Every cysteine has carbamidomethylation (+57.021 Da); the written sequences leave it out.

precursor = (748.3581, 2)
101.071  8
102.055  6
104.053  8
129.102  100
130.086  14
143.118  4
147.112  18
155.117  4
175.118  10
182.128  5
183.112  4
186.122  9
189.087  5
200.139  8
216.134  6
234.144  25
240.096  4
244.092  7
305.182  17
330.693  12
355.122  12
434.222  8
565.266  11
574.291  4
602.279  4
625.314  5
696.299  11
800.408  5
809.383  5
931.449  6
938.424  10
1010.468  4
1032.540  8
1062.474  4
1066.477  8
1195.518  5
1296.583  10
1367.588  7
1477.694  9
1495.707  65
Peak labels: y1 +K = 147.11, y2 +S = 234.14, y3 +A = 305.18, y4 +E = 434.22, y5 +M = 565.27, y6 +M = 696.30, y7 +L = 809.38, y8 +E = 938.42, y9 +Q = 1066.48, y10 +E = 1195.52, y11 +T = 1296.58, y12 +A = 1367.59, b2 +KA = 200.14, b7 = 800.41, b8 +M = 931.45, b9 +M = 1062.47, y1-H2O = 129.10, y1-NH3 = 130.09, y2-H2O = 216.13, b2-H2O = 182.13, b2-NH3 = 183.11, precursor = 1495.71, immonium Q = 101.07, immonium E = 102.06, immonium M = 104.05
Suggested sequence: KATEQELMMEASK (confident, 99%)
Mods: none | Error: -2.8 ppm | Intensity explained: 79% | Bond coverage: 12 of 12 | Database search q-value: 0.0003 | Order not shown by the fragments: none

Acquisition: The sample was digested using trypsin. Analysis was carried out on Q Exactive. Peaks come from MaxQuant's processed lists, in which most multiply charged fragments are given as 1+.